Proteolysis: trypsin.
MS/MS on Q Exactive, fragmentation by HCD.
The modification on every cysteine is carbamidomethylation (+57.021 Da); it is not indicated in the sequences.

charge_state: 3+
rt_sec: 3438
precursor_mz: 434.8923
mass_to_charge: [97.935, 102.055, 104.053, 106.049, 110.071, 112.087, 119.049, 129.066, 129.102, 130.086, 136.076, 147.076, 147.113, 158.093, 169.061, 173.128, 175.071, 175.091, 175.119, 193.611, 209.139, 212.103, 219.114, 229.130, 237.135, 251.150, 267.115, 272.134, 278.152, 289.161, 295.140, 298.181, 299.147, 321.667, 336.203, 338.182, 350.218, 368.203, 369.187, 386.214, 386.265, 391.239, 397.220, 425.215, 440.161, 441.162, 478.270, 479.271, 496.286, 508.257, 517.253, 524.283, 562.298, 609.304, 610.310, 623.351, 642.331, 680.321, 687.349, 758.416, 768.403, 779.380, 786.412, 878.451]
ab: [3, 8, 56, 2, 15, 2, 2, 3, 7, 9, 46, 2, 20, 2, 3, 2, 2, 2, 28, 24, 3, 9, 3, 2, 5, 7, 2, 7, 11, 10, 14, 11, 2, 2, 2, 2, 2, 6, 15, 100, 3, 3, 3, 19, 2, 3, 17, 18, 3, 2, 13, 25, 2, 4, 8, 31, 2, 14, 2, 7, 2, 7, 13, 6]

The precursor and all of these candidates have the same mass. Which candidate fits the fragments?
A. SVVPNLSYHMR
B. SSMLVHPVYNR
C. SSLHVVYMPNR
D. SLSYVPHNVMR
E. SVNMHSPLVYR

The answer is C. Match counts for b and y ions: 1 for A, 3 for B, 14 for C, 2 for D and 2 for E.

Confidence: confident, 99%
Fragment annotation: [(175.12, "y1"), (289.16, "y2"), (386.21, "y3"), (193.61, "y3++"), (517.25, "y4"), (680.32, "y5"), (779.38, "y6"), (878.45, "y7"), (508.26, "y8++"), (175.07, "b2"), (425.22, "b4"), (524.28, "b5"), (623.35, "b6"), (786.41, "b7"), (158.09, "y1-NH3"), (272.13, "y2-NH3"), (368.20, "y3-H2O"), (369.19, "y3-NH3"), (768.40, "b7-H2O"), (147.08, "a2"), (397.22, "a4"), (496.29, "a5"), (758.42, "a7"), (209.14, "int(HV-CO)"), (212.10, "int(PN)"), (237.14, "int(HV)"), (251.15, "int(LH)"), (336.20, "int(HVV)"), (338.18, "int(SLH)"), (350.22, "int(LHV)"), (104.05, "Imm-M"), (110.07, "Imm-H"), (112.09, "Imm-R-NH3"), (136.08, "Imm-Y")]